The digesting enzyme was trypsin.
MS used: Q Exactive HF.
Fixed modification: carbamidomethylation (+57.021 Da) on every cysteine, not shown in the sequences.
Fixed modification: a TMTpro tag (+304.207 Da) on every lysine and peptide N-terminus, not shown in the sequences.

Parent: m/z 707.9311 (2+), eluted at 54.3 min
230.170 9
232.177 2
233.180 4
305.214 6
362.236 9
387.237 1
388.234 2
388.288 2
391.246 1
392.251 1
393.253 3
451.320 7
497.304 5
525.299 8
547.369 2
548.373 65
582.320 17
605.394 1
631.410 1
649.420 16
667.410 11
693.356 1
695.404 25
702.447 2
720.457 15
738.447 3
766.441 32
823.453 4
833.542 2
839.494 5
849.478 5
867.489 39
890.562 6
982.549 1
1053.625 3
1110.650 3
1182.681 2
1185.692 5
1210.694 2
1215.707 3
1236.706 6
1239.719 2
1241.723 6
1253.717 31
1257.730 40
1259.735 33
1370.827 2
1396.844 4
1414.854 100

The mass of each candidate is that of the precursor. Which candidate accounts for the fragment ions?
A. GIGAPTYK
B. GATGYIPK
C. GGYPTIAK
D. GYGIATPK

GYGIATPK, candidate D.

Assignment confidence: very strong
Fragment assignments: y1 451.320 | y2 548.373 | y3 649.420 | y4 720.457 | y5 833.542 | y6 890.562 | y7 1053.625 | b1 362.236 | b2 525.299 | b3 582.320 | b4 695.404 | b5 766.441 | b6 867.489 | y3-H2O 631.410 | y4-H2O 702.447 | b6-H2O 849.478 | a2 497.304 | a4 667.410 | a5 738.447 | a6 839.494 | parent 1414.854 | tag ion 305.214